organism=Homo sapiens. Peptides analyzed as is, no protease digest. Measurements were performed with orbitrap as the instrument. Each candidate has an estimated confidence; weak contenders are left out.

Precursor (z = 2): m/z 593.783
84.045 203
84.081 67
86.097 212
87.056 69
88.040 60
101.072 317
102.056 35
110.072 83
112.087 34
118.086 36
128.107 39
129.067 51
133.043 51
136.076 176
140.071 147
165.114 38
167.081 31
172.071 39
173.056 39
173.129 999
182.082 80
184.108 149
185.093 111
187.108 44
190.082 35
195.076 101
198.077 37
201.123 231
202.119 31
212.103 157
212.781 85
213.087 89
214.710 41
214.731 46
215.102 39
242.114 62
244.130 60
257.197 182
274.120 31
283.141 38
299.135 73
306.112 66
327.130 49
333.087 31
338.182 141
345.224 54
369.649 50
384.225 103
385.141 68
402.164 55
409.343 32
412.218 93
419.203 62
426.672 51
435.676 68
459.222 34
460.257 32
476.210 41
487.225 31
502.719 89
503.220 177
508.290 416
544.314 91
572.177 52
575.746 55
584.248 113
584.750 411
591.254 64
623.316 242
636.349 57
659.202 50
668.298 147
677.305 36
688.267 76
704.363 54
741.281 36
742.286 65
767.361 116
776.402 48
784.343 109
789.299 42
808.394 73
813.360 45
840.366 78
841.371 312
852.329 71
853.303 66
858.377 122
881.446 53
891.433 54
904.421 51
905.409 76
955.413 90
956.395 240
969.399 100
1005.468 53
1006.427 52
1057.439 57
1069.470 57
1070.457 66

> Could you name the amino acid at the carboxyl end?
Valine, V.

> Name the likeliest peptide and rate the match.
SLQGIHGDM[Oxidation]NV
Assignment confidence: 99%

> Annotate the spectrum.
84.05 = imm. Q-NH3 | 86.10 = imm. L/I | 87.06 = imm. N | 88.04 = imm. D | 101.07 = imm. Q | 110.07 = imm. H | 118.09 = y1 | 173.13 = a2 | 201.12 = b2 | 215.10 = y2-NH3 | 338.18 = b7-H2O++ | 636.35 = b6 | 688.27 = y6 | 808.39 = b8 | 840.37 = y8-H2O | 858.38 = y8 | 891.43 = b9-CH4SO | 969.40 = y9-NH3 | 1005.47 = b10-CH4SO | 1069.47 = b10